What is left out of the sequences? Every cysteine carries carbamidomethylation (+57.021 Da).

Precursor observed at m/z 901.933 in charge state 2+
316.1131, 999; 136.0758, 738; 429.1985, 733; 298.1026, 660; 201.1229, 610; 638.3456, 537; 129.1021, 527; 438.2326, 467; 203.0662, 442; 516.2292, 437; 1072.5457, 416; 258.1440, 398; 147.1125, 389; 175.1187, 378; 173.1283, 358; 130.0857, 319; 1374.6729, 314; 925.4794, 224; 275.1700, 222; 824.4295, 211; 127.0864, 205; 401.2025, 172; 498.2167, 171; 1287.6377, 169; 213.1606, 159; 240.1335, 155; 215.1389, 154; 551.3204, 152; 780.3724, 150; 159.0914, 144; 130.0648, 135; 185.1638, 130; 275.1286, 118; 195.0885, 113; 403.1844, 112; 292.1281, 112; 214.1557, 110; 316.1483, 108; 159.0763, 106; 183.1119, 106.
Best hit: [Acetyl]-ASDLSSQFTWSLYQK
Match probability: 99%
PTMs: acetylation on the N-terminus
Matched intensity: 84%
Bond coverage: 11 of 14
Protein match: Serpin domain-containing protein (DPMN_160153, A0A9D4INI1)
Measured neutral mass: 1801.851 Da
Order not shown by the fragments: A1-D3, S6-Q7
Peak labels: y1-H2O at 129.1021; y1-NH3 at 130.0857; imm(Y) at 136.0758; y1 at 147.1125; imm(W) at 159.0914; LS-CO internal at 173.1283; LS-H2O internal at 183.1119; LS internal at 201.1229; SD internal at 203.0662; y2-NH3 at 258.1440; y2 at 275.1700; YQ internal at 292.1281; b3-H2O at 298.1026; b3 at 316.1131; SDL internal at 316.1483; a4 at 401.2025; SDLS internal at 403.1844; b4 at 429.1985; y3 at 438.2326; b5-H2O at 498.2167; b5 at 516.2292; y4 at 551.3204; y5 at 638.3456; y6 at 824.4295; y7 at 925.4794; y8 at 1072.5457; y10 at 1287.6377; y11 at 1374.6729

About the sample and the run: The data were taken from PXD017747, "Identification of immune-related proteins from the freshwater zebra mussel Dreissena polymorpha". The sample originates from Dreissena polymorpha. Protease: trypsin. Mass spectrometer: Q Exactive HF.